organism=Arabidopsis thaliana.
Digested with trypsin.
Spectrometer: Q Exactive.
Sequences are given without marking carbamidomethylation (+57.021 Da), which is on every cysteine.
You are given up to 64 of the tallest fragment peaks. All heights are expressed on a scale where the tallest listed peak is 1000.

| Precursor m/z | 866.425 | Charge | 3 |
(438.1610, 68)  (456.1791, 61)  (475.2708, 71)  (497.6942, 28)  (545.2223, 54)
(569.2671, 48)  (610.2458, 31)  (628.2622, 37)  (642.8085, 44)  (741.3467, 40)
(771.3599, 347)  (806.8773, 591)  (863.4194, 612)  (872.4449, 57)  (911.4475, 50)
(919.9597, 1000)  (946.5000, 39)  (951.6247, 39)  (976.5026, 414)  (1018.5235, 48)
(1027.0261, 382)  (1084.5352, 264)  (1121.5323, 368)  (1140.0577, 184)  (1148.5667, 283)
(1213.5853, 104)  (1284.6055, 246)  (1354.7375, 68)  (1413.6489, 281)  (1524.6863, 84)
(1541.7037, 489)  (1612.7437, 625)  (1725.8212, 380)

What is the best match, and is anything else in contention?
TAEQDTIILAGAEYGSGSSRDWAAK
Est. probability: 99%

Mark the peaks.
475.2708	y4
545.2223	b5
628.2622	b6-H2O
642.8085	y12 2+
741.3467	b7-H2O
771.3599	y15 2+
806.8773	y16 2+
863.4194	y17 2+
872.4449	b8
911.4475	y18-NH3 2+
919.9597	y18 2+
976.5026	y19 2+
1018.5235	y20-NH3 2+
1027.0261	y20 2+
1084.5352	y21 2+
1121.5323	y11
1140.0577	y22-NH3 2+
1148.5667	y22 2+
1284.6055	y12
1413.6489	y13
1524.6863	y15-NH3
1541.7037	y15
1612.7437	y16
1725.8212	y17

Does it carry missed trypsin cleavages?
n = 1; after R20.